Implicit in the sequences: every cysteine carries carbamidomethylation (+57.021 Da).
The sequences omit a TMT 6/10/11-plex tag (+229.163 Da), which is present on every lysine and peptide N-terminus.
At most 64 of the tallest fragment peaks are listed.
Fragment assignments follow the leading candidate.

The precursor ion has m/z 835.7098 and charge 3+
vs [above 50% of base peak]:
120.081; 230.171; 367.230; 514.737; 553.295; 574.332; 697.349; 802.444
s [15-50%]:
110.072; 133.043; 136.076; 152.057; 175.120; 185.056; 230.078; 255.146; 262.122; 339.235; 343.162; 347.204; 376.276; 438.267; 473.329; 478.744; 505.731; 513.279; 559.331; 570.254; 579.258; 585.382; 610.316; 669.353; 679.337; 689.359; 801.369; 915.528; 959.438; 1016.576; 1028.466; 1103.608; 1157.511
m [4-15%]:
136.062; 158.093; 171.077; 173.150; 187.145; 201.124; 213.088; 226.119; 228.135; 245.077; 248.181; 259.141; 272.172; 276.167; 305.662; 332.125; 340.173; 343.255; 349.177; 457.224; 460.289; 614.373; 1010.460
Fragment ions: H immonium (110.072), F immonium (120.081), y1-NH3 (158.093), y1 (175.120), internal NL (228.135), internal DN (230.078), cleaved tag (230.171), internal DE (245.077), y2-NH3 (259.141), y2 (276.167), b4++ (305.662), a1 (339.235), b5-H2O++ (340.173), internal LDN (343.162), y3 (347.204), b5++ (349.177), b1 (367.230), b2 (438.267), b7-H3PO4++ (457.224), y4 (460.289), b8-H3PO4++ (514.737), b3 (553.295), y5 (574.332), b9-H3PO4++ (579.258), b4 (610.316), a5 (669.353), b5-H2O (679.337), y6 (689.359), b5 (697.349), y7 (802.444), y8 (915.528), y9 (1016.576), b8-H3PO4 (1028.466), y10 (1103.608), b9-H3PO4 (1157.511)
Assignment: HADGSFS[Phospho]DEM[Oxidation]STILDNLATR (very likely, 95%)
Calculated monoisotopic mass: 2504.1093 Da | Intensity explained: 73% | Bond coverage: 15 of 19 | Organism: Mus musculus | Measured neutral mass: 2504.108 Da | Residues the ladder does not order: F6-M10

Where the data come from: The sample analysed here came from Mus musculus. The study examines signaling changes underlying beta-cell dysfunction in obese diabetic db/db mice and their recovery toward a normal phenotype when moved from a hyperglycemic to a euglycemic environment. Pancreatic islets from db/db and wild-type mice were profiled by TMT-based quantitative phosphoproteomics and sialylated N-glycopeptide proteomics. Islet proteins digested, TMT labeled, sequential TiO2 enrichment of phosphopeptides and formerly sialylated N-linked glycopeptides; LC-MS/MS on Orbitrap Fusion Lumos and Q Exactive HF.